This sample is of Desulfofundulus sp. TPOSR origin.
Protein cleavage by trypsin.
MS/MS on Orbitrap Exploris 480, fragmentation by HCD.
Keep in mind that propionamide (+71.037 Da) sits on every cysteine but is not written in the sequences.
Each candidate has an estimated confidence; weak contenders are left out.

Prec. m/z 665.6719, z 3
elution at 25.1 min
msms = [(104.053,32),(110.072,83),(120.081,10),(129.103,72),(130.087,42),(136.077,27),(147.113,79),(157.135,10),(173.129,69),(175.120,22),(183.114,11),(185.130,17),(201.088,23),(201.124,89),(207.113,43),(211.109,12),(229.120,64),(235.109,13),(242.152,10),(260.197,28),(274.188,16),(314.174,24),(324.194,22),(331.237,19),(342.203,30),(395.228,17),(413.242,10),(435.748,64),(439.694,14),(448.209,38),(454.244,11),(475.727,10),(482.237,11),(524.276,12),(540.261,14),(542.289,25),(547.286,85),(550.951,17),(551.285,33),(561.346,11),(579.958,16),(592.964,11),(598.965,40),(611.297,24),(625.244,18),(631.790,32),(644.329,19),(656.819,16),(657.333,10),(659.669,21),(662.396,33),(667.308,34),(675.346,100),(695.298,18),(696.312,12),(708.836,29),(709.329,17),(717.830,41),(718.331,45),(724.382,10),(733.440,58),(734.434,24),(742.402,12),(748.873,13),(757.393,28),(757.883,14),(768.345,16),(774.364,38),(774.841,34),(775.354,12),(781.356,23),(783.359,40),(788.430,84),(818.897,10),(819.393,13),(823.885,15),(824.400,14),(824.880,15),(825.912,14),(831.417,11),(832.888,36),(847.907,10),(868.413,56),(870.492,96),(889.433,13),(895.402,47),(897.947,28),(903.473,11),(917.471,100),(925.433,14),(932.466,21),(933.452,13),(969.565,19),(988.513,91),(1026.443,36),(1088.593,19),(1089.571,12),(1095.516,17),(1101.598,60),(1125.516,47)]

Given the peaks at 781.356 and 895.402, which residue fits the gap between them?
The match is asparagine (N): gap 114.046, residue mass 114.043.

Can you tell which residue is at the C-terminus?
Lysine [K].

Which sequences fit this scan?
SLGSHNANNMVHATMVALK
ID confidence: very strong, 99%
Runners-up: none close

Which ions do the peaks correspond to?
104.053 [immonium M], 110.072 [immonium H], 129.103 [y(1)-18], 130.087 [y(1)-17], 147.113 [y(1)], 157.135 [int(AL-28)], 173.129 [a(2)], 183.114 [b(2)-18], 185.130 [int(AL)], 201.124 [b(2)], 260.197 [y(2)], 331.237 [y(3)], 435.748 [y(8)^2], 439.694 [b(9)-17^2], 448.209 [b(9)^2], 454.244 [a(5)], 482.237 [b(5)], 542.289 [y(10)-17^2], 561.346 [y(5)], 579.958 [y(16)^3], 598.965 [y(17)^3], 631.790 [b(12)^2], 659.669 [p-18^3], 662.396 [y(6)], 667.308 [b(7)], 708.836 [b(14)-18^2], 709.329 [b(14)-17^2], 717.830 [b(14)^2], 718.331 [b(14)^2 isotope], 733.440 [y(7)], 748.873 [y(14)-17^2], 757.393 [y(14)^2], 774.841 [b(15)-17^2], 781.356 [b(8)], 783.359 [b(15)^2], 823.885 [b(16)-18^2], 825.912 [y(15)^2], 832.888 [b(16)^2], 868.413 [b(17)^2], 870.492 [y(8)], 889.433 [y(17)-17^2], 895.402 [b(9)], 897.947 [y(17)^2], 969.565 [y(9)], 1026.443 [b(10)], 1125.516 [b(11)]
Likely co-fragmented peptide: EVLAEIQGSEVR [z=2] - 175.120 [y(1)], 229.120 [b(2)], 274.188 [y(2)], 342.203 [b(3)], 413.242 [b(4)], 547.286 [y(5)], 675.346 [y(6)], 788.430 [y(7)], 917.471 [y(8)], 988.513 [y(9)], 1101.598 [y(10)]